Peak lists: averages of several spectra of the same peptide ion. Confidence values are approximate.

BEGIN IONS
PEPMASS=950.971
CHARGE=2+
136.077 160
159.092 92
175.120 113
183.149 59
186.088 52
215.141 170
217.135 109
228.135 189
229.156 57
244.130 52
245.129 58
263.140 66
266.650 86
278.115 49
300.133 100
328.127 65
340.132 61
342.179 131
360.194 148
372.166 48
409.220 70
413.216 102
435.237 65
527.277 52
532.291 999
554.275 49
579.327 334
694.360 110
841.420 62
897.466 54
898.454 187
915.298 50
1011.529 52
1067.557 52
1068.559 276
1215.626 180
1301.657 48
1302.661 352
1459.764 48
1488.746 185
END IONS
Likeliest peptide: LNNAWSFGLGFN[Deamidated]AVYAR
Estimated confidence: 0.99
Modified residues: deamidation on N12
Formula: C89H125N23O24
Monoisotopic mass: 1899.9268 Da
Protein: Long-chain fatty acid transport protein (fadL, P10384)
Annotated peaks:
ion	m/z
y1	175.120
y3	409.220
y5	579.327
y6	694.360
y7	841.420
y8	898.454
y9	1011.529
y10	1068.559
y11	1215.626
y12	1302.661
y13	1488.746
b2	228.135
b3	342.179
b4	413.216
NA internal	186.088
VY internal	263.140
NNA internal	300.133
NAW internal	372.166
Imm-Y	136.077
Imm-W	159.092

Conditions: Sampled organism(s): Escherichia coli. Precursors were fragmented using HCD.